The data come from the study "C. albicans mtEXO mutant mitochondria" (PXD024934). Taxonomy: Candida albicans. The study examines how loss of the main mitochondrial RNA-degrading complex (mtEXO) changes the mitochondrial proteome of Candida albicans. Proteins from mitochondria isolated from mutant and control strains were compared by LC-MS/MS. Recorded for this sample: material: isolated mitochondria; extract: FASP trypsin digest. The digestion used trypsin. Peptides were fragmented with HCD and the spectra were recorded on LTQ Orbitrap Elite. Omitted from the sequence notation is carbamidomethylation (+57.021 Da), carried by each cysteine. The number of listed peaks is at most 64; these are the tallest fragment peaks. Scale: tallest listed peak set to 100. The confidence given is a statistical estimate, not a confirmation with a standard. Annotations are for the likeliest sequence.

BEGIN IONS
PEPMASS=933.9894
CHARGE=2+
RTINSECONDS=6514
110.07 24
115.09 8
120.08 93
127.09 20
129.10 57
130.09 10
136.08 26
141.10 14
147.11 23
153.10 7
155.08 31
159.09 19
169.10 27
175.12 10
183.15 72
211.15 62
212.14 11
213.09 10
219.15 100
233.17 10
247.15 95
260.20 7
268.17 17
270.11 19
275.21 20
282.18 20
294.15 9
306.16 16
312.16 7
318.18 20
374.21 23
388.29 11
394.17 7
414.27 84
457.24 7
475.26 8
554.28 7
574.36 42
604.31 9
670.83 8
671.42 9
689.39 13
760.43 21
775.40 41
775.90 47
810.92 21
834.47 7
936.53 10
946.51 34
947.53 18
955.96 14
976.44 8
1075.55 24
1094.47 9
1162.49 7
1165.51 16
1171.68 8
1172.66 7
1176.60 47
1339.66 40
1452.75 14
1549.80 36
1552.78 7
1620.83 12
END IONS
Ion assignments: y1 +K (147.11) | y2 +K (275.21) | y3 +I (388.29) | y5 +GE (574.36) | y6 +D (689.39) | y7 +A (760.43) | y8 +W (946.51) | y9 +E (1075.55) | y10 +T (1176.60) | y11 +Y (1339.66) | y12 +L (1452.75) | y13 +P (1549.80) | y13++ (775.40) | y14 +A (1620.83) | y14++ (810.92) | b2 +FV (247.15) | b3 +A (318.18) | y1-H2O (129.10) | y1-NH3 (130.09) | a2 (219.15) | internal AP-CO (141.10) | internal AP (169.10) | internal PL-CO (183.15) | internal PL (211.15) | internal VAP (268.17) | internal APL (282.18) | internal PLY (374.21) | internal PLYT (475.26) | internal PLYTE (604.31) | immonium F (120.08) | immonium Y (136.08) | immonium W (159.09) | y13++ 13C (775.90)
Rank 1: FVAPLYTEWADGEIKK [99%]
Modifications: none | Chemical formula: C89H131N19O25 | Mass error: +4.2 ppm | Intensity explained: 73% | Cleavages seen: 13 of 15 | From protein: ATP synthase subunit 4 (ATP4, Q59ZE0) | Neutral mass: 1865.964 Da